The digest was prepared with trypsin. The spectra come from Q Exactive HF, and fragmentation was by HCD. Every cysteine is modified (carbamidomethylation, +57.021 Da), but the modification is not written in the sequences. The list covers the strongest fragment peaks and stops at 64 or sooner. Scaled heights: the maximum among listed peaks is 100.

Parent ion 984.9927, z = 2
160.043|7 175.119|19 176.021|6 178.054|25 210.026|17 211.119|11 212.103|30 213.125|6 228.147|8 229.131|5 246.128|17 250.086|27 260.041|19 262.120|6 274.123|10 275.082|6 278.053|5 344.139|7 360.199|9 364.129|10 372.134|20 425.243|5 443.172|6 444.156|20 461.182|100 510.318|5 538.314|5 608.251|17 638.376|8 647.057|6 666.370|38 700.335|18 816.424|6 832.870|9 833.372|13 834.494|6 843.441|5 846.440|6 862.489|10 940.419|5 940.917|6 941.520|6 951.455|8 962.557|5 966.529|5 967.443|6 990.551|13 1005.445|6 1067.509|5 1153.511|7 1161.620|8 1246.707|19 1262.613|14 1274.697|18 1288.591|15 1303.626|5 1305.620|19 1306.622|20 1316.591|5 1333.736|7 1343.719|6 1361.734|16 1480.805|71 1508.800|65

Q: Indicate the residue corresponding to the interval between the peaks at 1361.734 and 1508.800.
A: That is a gap of 147.066, so it matches phenylalanine (F) (residue mass 147.068).

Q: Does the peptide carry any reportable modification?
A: No reportable modification.

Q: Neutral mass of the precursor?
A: Applying (m/z − 1.00728) × 2 yields 1967.971 Da.

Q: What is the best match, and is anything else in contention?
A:
#1 ARPNVQPVQGGGISFPNCA (0.99)

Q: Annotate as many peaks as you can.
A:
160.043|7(unknown) 175.119|19(unknown) 176.021|6(unknown) 178.054|25(unknown) 210.026|17(unknown) 211.119|11(b2-NH3) 212.103|30(PN internal) 213.125|6(unknown) 228.147|8(b2) 229.131|5(unknown) 246.128|17(unknown) 250.086|27(y2) 260.041|19(unknown) 262.120|6(unknown) 274.123|10(unknown) 275.082|6(NC internal) 278.053|5(unknown) 344.139|7(unknown) 360.199|9(unknown) 364.129|10(y3) 372.134|20(PNC internal) 425.243|5(unknown) 443.172|6(y4-H2O) 444.156|20(y4-NH3) 461.182|100(y4) 510.318|5(a5) 538.314|5(b5) 608.251|17(y5) 638.376|8(a6) 647.057|6(unknown) 666.370|38(b6) 700.335|18(unknown) 816.424|6(unknown) 832.870|9(unknown) 833.372|13(unknown) 834.494|6(a8) 843.441|5(unknown) 846.440|6(unknown) 862.489|10(b8) 940.419|5(unknown) 940.917|6(unknown) 941.520|6(unknown) 951.455|8(unknown) 962.557|5(a9) 966.529|5(unknown) 967.443|6(unknown) 990.551|13(b9) 1005.445|6(unknown) 1067.509|5(unknown) 1153.511|7(unknown) 1161.620|8(b12) 1246.707|19(a13) 1262.613|14(unknown) 1274.697|18(b13) 1288.591|15(unknown) 1303.626|5(y13) 1305.620|19(unknown) 1306.622|20(unknown) 1316.591|5(unknown) 1333.736|7(a14) 1343.719|6(b14-H2O) 1361.734|16(b14) 1480.805|71(a15) 1508.800|65(b15)

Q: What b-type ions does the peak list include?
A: b2, b5, b6, b8, b9, b12, b13, b14 and b15.

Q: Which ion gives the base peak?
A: mz=461.182; ion=y4; description=the last 4 residues (PNCA), charge 1+